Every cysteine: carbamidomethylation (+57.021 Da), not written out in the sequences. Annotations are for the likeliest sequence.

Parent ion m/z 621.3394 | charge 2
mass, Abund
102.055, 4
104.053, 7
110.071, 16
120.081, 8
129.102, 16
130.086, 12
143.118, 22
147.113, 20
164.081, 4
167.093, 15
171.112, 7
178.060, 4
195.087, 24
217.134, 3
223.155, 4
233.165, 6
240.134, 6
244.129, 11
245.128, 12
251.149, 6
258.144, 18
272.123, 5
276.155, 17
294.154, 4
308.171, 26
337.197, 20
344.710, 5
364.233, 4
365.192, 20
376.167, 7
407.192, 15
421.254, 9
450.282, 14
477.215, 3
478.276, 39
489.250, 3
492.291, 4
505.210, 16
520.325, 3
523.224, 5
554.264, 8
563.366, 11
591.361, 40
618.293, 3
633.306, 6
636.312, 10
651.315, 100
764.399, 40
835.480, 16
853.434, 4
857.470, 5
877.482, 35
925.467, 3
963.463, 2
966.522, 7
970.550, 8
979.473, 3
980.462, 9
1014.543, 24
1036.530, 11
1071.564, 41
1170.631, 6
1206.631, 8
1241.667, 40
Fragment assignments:
- 147.113: y1
- 276.155: y2
- 407.192: y3
- 554.264: y4
- 651.315: y5
- 764.399: y6
- 877.482: y7
- 1014.543: y8
- 1071.564: y9
- 1170.631: y10
- 171.112: b2
- 365.192: b4
- 478.276: b5
- 591.361: b6
- 344.710: b7++
- 835.480: b8
- 966.522: b9
- 129.102: y1-H2O
- 130.086: y1-NH3
- 258.144: y2-H2O
- 633.306: y5-H2O
- 143.118: a2
- 337.197: a4
- 450.282: a5
- 563.366: a6
- 1241.667: p
- 167.093: int. GH-CO
- 195.087: int. GH
- 217.134: int. PF-CO
- 223.155: int. HL-CO
- 245.128: int. PF
- 251.149: int. HL
- 294.154: int. VGH
- 308.171: int. GHL
- 364.233: int. HLI
- 376.167: int. PFM
- 421.254: int. GHLI
- 489.250: int. IPFM
- 505.210: int. PFME
- 102.055: imm E
- 104.053: imm M
- 110.071: imm H
- 120.081: imm F
Leading candidate: AVGHLIPFMEK - high, 99%
Modifications: none
Elemental formula: C58H92N14O14S
Precursor mass error: +0.3 ppm
Bond coverage: 10 of 10
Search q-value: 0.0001
Order not shown by the fragments: none

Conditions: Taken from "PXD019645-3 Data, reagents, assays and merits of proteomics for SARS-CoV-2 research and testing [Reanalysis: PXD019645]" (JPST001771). Recorded for this sample: material: cells. Proteins were cut into peptides with trypsin. The mass spectrometer was Orbitrap Fusion Lumos.